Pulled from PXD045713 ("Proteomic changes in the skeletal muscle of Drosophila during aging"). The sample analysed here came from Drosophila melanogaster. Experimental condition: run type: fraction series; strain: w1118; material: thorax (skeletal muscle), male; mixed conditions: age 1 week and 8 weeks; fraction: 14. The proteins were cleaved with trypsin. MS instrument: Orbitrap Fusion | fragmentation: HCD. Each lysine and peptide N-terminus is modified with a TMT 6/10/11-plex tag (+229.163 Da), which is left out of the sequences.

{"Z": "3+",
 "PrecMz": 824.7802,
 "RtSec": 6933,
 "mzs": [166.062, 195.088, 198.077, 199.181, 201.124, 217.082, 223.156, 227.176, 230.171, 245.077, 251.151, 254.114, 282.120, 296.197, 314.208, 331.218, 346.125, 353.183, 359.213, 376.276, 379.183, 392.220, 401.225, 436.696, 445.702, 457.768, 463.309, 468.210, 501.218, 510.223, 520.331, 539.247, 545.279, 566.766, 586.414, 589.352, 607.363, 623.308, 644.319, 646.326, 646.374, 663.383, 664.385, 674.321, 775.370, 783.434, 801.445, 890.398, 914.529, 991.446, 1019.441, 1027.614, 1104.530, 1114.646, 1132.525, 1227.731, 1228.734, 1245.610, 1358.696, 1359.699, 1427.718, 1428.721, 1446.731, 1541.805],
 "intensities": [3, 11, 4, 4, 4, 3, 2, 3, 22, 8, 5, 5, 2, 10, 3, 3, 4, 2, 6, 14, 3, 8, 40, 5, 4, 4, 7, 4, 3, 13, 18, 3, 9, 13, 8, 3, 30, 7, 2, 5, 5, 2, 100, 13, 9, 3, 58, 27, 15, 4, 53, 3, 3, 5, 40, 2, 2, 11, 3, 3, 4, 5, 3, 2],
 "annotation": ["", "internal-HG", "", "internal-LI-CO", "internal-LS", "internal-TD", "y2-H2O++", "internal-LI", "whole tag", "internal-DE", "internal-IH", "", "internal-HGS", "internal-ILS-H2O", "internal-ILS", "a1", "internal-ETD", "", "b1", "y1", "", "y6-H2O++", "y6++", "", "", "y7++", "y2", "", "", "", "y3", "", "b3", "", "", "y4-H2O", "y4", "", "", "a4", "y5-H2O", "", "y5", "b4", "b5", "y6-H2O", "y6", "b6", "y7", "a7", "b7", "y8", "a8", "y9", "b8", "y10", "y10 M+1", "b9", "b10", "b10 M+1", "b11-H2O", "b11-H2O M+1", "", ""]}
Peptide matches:
* EGEETDELILSLIHGSGSK (0.99)
Modified residues: only the fixed ones | Matched intensity: 87% | Backbone bonds with an ion: 17 of 18 | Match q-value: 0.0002 | Measured neutral mass: 2471.319 Da